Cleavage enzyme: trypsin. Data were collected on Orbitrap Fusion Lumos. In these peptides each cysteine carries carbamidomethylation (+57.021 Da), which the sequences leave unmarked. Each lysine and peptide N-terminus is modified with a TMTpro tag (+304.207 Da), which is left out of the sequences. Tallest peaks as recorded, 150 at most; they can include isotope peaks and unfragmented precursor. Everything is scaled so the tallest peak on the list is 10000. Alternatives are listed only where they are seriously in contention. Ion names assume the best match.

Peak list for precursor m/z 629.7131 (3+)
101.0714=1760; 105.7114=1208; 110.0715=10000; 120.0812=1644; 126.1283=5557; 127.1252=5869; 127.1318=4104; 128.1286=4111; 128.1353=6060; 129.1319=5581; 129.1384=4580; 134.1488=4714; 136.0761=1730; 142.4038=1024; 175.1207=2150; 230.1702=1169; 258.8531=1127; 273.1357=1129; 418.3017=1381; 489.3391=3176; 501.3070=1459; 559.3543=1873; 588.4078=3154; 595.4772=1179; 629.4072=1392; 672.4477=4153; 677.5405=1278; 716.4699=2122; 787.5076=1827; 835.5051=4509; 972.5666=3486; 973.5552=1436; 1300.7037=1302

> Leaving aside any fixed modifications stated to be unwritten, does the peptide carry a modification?
No reportable modification.

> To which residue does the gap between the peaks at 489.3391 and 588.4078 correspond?
A gap of 99.0687 fits valine (V), residue mass 99.0684.

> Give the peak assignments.
175.1207 is y1; 559.3543 is y5; 672.4477 is y6; 835.5051 is y7; 972.5666 is y8; 418.3017 is b1; 489.3391 is b2; 588.4078 is b3; 716.4699 is b5; 787.5076 is b6; 101.0714 is immonium Q; 110.0715 is immonium H; 136.0761 is immonium Y; 126.1283 is reporter; 127.1252 is reporter; 127.1318 is reporter; 128.1286 is reporter; 128.1353 is reporter; 129.1319 is reporter; 129.1384 is reporter; 134.1488 is reporter

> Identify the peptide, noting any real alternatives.
IAVAGAQHYLSAILR (high)

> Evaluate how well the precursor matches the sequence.
m/z (calc) = 629.7094; error = +5.9 ppm.

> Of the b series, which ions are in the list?
b1, b2, b3, b5 and b6.

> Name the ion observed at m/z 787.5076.
For m/z 787.5076, the assignment is b6: the first 6 residues (IAVAGA), charge 1+.

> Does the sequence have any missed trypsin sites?
Count: 0.